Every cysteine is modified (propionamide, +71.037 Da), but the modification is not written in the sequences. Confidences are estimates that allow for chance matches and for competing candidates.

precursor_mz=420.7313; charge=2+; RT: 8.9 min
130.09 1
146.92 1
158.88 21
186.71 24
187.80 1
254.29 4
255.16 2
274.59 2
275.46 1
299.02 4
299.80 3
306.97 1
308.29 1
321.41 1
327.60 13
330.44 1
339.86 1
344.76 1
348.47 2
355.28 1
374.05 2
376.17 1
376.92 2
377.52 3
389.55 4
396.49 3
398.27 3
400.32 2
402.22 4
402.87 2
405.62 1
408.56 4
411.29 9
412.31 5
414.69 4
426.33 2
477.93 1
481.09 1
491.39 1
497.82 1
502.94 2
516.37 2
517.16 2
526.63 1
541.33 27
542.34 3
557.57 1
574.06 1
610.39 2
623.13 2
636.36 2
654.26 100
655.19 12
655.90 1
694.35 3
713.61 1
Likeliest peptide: SVIDAHAK
Confidence: firm
Mods: none
Error: -2.5 ppm
Share of listed intensity explained: 66%
Cleavages seen: 3 of 7
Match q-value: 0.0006
Protein: Small ribosomal subunit protein uS15 (rpsO, A0ABQ0EBW2)
Position in protein: 10-17
Residues whose order the peaks leave open: S1-V2, D4-A7
Fragment annotation:
* 158.88 = a2
* 186.71 = b2
* 327.60 = y6²⁺
* 541.33 = y5
* 542.34 = y5 iso1
* 654.26 = y6
* 655.19 = y6 iso1
* 694.35 = b7

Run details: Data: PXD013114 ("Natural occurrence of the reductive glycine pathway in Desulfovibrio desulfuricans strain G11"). The origin of the sample is Desulfovibrio falkowii. Experimental condition: strain: G11 (DSM 7057); material: cells; medium: heterotrophic (acetate/H2/CO2/sulphate); time: late exponential phase. Peptides were generated by digestion with trypsin. Which instrument and fragmentation? LTQ Orbitrap and CID. MS2 resolution: low (0.5 m/z tolerance).